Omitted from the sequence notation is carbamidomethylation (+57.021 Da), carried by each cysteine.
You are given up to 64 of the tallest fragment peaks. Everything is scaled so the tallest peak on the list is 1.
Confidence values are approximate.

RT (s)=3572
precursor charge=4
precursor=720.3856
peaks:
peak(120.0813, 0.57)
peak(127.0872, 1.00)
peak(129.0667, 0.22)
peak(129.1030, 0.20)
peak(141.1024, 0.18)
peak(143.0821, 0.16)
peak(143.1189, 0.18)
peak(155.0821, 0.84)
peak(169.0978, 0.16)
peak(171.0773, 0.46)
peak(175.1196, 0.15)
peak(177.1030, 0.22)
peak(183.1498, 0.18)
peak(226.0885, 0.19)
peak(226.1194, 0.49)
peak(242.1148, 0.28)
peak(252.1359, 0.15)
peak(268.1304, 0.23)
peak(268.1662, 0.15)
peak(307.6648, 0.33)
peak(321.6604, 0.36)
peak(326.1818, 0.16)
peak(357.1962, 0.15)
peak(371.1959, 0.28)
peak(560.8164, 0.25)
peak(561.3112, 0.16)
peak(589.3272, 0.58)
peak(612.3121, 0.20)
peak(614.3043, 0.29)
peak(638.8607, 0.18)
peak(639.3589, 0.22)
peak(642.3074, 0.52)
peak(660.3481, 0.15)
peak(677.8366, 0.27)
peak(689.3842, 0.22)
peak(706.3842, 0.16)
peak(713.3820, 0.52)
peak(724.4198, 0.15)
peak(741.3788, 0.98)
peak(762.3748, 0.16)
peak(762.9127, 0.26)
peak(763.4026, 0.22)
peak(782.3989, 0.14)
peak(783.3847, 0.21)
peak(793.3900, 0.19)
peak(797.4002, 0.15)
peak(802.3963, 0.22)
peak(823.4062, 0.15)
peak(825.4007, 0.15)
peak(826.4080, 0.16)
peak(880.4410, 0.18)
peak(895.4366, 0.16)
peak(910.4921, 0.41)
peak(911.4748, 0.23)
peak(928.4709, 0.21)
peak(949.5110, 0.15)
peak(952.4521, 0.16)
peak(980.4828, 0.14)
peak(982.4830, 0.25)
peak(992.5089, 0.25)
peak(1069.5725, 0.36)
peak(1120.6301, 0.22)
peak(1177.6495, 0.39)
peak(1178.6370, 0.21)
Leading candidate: YRGQHVPGSPFQFTVGPLGEGGAHKVR (0.90)
Molecular formula: C130H196N40O35; Theoretical neutral mass: 2877.4787 Da; Precursor error: +12.0 ppm; Matched intensity: 62%; Bonds covered: 14 of 26; Observed mass: 2877.513 Da
Annotation: imm F = 120.0813 | int PG-CO = 127.0872 | int GA = 129.0667 | int PG = 155.0821 | y1 = 175.1196 | int PGS = 242.1148 | int GPL = 268.1662 | b5^2+ = 321.6604 | b6^2+ = 371.1959 | y11^2+ = 560.8164 | y12^2+ = 589.3272 | y13^2+ = 638.8607 | y13^2+ isotope = 639.3589 | b5 = 642.3074 | b12^2+ = 677.8366 | y14^2+ = 689.3842 | y21^3+ = 713.3820 | y7 = 724.4198 | b6 = 741.3788 | y15^2+ = 762.9127 | b14-NH3^2+ = 793.3900 | b24^3+ = 826.4080 | b8 = 895.4366 | y9 = 910.4921 | b17^2+ = 928.4709 | b9 = 982.4830 | y19^2+ = 992.5089 | y21^2+ = 1069.5725 | y11 = 1120.6301 | y12 = 1177.6495 | y23-H2O^2+ = 1178.6370

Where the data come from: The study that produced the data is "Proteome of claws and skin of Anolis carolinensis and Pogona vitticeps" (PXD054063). The study's record names Anolis carolinensis and Pogona vitticeps. The digest was prepared with trypsin. Instrument: Orbitrap Exploris 480, HCD.